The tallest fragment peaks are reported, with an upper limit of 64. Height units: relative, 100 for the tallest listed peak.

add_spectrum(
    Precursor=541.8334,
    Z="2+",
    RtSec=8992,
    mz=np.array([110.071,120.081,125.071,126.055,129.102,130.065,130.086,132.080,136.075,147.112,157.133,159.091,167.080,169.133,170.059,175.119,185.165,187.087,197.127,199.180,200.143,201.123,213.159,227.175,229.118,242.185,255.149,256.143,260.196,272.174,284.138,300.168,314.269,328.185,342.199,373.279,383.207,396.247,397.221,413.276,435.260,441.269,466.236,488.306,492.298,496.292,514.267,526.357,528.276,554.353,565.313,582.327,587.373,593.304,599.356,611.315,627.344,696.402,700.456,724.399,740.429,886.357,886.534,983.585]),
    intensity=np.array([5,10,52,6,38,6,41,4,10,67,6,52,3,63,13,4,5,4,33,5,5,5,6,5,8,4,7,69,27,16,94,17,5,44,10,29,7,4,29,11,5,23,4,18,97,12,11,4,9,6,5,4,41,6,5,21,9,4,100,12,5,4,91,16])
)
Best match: VPWLVDLLK, almost certain
Modifications: none; Chemical formula: C54H87N11O12; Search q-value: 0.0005; Observed mass: 1081.652 Da; Order not shown by the fragments: none
Fragment matches:
147.112 y1
260.196 y2
373.279 y3
488.306 y4
587.373 y5
700.456 y6
886.534 y7
983.585 y8
492.298 y8²⁺
197.127 b2
383.207 b3
496.292 b4
129.102 y1-H2O
130.086 y1-NH3
242.185 y2-H2O
435.260 y7-NH3²⁺
169.133 a2
185.165 internal LV-CO
199.180 internal LL-CO
201.123 internal DL-CO
213.159 internal LV
227.175 internal LL
229.118 internal DL
256.143 internal PW-CO
272.174 internal WL-CO
284.138 internal PW
300.168 internal WL
328.185 internal LVD
342.199 internal DLL
397.221 internal PWL
441.269 internal LVDL
514.267 internal WLVD
611.315 internal PWLVD
724.399 internal PWLVDL
159.091 W immonium

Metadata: Enzyme used for proteolysis: trypsin. Acquisition details: instrument Q Exactive, fragmentation HCD.